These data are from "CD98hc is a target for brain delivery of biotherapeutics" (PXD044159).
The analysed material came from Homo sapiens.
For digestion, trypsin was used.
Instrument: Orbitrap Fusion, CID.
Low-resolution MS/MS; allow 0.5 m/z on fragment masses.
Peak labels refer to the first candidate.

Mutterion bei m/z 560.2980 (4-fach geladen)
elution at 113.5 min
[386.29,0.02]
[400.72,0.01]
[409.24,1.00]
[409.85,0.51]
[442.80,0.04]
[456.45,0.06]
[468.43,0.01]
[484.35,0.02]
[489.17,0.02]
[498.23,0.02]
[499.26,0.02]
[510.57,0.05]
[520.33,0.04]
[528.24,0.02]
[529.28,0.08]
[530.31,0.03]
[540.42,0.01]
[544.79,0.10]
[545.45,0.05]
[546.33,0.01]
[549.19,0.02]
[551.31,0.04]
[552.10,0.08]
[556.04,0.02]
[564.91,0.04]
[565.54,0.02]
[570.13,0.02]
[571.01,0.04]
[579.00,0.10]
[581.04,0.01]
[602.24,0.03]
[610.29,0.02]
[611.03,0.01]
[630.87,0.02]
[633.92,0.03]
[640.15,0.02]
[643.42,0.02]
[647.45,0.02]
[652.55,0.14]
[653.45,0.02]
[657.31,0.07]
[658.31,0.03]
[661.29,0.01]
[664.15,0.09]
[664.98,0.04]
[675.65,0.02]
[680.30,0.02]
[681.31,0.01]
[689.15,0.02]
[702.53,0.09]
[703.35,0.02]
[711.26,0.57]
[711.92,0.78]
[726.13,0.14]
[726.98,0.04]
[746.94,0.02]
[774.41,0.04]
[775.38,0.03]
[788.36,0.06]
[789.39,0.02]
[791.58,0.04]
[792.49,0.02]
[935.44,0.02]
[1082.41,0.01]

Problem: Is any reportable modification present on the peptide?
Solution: Yes - a TMT 6/10/11-plex tag on the N-terminus.

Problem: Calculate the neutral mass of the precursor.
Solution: 2237.163 Da, i.e. (m/z − 1.00728) × 4.

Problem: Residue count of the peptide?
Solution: 16 residues in total.

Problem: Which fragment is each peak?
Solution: [(498.23, "y4"), (409.24, "y6++ +YR"), (579.00, "y9++ +HSD"), (652.55, "y10++ +F"), (726.13, "y11++ +F"), (791.58, "y12++ +M"), (529.28, "b3 +[+229.1629]-IAD"), (657.31, "b4 +Q"), (788.36, "b5 +M"), (610.29, "b8++ +FFH"), (711.26, "b10++ +SD"), (702.53, "b10-H2O++"), (530.31, "b3 M+1"), (658.31, "b4 M+1"), (789.39, "b5 M+1")]

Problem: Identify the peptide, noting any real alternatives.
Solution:
#1 [+229.1629]-IADQMFFHSDYRPLIR (0.99)